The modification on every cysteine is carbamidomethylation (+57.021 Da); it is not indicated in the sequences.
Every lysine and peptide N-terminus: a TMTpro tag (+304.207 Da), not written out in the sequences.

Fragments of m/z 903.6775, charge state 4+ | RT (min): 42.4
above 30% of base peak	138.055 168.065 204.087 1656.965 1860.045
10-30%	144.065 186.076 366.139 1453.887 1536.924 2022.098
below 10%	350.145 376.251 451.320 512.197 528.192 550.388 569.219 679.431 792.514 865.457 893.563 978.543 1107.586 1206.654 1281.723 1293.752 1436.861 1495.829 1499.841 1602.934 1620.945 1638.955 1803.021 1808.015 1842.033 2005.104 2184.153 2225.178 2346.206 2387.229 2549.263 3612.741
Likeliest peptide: ANATIEVK, glycosylated (about 2158 Da of glycan, composition uncertain) (0.90)
Observed mass: 3610.681 Da
Peak identities: oxonium HexNAc fragment 138.055, oxonium HexNAc fragment 144.065, oxonium HexNAc-2H2O 168.065, oxonium HexNAc-H2O 186.076, oxonium HexNAc 204.087, oxonium HexHexNAc 366.139, b1 376.251, y1 451.320, oxonium Hex2HexNAc 528.192, y2 550.388, y3 679.431, y4 792.514, y5 893.563, Y0 1453.887, Y1 1656.965, Y2 1860.045, Y3 2022.098, Y4 2184.153, Y5 2346.206

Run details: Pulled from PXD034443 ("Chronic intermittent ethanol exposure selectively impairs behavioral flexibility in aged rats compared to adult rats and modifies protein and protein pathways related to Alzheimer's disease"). Species of origin: Rattus norvegicus. The sample: material: hippocampus; time: aged (70 weeks old at start); tmt mix: ethanol gavage and water gavage rats; fraction: 23. The protein sample was treated with trypsin for digestion. MS used: Q Exactive HF.